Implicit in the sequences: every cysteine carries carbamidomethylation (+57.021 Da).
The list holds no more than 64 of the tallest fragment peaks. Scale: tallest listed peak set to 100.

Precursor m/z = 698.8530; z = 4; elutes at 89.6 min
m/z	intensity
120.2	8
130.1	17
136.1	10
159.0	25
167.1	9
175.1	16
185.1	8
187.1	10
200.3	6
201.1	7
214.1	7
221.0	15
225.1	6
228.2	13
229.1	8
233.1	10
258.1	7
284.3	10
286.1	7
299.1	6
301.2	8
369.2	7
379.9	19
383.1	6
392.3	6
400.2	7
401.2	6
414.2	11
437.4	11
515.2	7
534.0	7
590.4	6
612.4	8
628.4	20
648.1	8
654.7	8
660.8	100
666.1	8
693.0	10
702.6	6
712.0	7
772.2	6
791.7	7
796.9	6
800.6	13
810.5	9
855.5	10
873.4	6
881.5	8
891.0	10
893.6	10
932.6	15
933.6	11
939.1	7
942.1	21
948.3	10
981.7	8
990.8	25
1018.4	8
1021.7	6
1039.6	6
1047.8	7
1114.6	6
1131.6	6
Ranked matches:
1) INWVWNPPWGPDKITDDGREQLR | 0.99
PTMs: none | Monoisotopic mass: 2791.3830 Da | Precursor mass error: -0.1 ppm | Bonds covered: 11 of 22 | Source protein: Metal-sulfur cluster biosynthetic enzyme (MSMEI_3048, I7G1B3) | Protein positions: 85-107 | Protein's organism: Mycolicibacterium smegmatis | Measured neutral mass: 2791.383 Da | Order taken from the database: I1-N2, V4-W5, P11-D16, G18-L22
Assignments:
imm(W)	159.0
y1	175.1
b2	228.2
y6 2+	379.9
b3	414.2
y7 2+	437.4
y16 3+	628.4
y17 3+	660.8
y13 2+	772.2
y14 2+	800.6
y7-H2O	855.5
y7	873.4
y15 2+	893.6
y16 2+	942.1
y17 2+	990.8
y18 2+	1047.8

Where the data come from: Sampled organism(s): Mycolicibacterium smegmatis. The sample: material: whole cells; medium: Middlebrook 7H9; time: mid-exponential phase (OD600 0.8); genotype: nagA deletion mutant. The peptides come from proteins digested with trypsin. These spectra were measured on Orbitrap Fusion. Fragments were measured at unit resolution, so match them within 0.5 m/z.